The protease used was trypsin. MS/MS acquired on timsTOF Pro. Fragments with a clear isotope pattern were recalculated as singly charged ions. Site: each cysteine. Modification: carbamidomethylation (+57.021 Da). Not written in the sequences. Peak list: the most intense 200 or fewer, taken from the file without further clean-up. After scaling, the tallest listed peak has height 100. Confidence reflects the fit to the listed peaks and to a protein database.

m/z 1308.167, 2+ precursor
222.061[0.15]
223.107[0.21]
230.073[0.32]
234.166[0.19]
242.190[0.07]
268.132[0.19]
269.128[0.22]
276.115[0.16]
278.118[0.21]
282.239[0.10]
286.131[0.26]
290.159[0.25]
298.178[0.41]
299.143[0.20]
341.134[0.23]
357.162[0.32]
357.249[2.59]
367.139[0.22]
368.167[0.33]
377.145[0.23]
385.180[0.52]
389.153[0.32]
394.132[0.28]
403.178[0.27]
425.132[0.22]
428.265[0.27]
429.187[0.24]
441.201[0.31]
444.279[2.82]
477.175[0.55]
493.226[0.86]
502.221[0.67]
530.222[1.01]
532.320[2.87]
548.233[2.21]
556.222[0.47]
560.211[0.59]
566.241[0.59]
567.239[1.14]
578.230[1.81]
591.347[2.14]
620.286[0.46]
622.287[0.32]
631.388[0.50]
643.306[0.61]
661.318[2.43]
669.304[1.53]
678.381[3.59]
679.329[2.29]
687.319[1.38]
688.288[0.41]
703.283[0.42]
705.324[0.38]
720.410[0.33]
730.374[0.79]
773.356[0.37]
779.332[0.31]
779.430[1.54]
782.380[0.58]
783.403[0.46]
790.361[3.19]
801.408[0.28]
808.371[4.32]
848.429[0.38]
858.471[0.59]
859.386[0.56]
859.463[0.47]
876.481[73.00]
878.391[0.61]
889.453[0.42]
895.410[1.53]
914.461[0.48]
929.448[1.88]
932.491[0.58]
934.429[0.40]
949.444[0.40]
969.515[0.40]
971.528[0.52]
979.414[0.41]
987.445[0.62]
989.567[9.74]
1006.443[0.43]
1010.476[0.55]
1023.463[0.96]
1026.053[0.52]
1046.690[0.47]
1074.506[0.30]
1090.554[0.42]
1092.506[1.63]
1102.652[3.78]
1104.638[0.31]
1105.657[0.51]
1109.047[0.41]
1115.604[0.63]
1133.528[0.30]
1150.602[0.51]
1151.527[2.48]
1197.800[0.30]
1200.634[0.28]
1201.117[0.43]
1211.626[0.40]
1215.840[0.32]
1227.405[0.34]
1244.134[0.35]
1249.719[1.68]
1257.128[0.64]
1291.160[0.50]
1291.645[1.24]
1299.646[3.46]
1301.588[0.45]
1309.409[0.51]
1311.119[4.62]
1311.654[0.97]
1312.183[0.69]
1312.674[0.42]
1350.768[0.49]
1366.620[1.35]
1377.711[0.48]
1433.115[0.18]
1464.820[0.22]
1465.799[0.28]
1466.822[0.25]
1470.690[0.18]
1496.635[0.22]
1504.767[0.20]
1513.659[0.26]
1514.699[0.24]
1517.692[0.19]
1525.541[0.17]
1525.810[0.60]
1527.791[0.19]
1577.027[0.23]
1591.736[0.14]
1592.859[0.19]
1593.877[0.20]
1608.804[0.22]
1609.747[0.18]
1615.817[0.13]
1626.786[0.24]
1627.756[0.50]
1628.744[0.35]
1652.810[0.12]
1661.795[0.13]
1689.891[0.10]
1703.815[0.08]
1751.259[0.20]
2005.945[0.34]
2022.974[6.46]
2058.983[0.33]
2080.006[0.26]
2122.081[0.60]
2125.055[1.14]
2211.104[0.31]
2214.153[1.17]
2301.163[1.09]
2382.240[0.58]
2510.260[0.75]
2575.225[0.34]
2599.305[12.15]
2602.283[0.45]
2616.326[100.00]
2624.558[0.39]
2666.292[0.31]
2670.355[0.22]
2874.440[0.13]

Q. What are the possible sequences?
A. ESVSYLESQQNTFLIPTSFSPLK, probability 99%

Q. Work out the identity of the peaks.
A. y3 at 357.249, y4 at 444.279, y5 at 591.347, y6 at 678.381, y7 at 779.430, y8 at 876.481, y9 at 989.567, y10 at 1102.652, y11 at 1249.719, y12 at 1350.768, y13 at 1464.820, y14 at 1592.859, y20²⁺ at 1150.602, b4 at 403.178, b5 at 566.241, b6 at 679.329, b7 at 808.371, b8 at 895.410, b9 at 1023.463, b10 at 1151.527, b12 at 1366.620, y8-H2O at 858.471, y8-NH3 at 859.463, y21-NH3 at 2382.240, b5-H2O at 548.233, b6-H2O at 661.318, b7-H2O at 790.361, b9-NH3 at 1006.443, b13-NH3 at 1496.635, b14-NH3 at 1609.747, precursor-NH3²⁺ at 1299.646, int SPL at 298.178, int SYLE at 493.226

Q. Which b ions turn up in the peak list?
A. b4, b5, b6, b7, b8, b9, b10 and b12.

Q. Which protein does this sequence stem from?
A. Protein NipSnap homolog 3B (Nipsnap3b, Q9CQE1), residues 225 to 247.

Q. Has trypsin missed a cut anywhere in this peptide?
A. None present.

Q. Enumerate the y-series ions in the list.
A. y3, y4, y5, y6, y7, y8, y9, y10, y11, y12, y13, y14 and y20.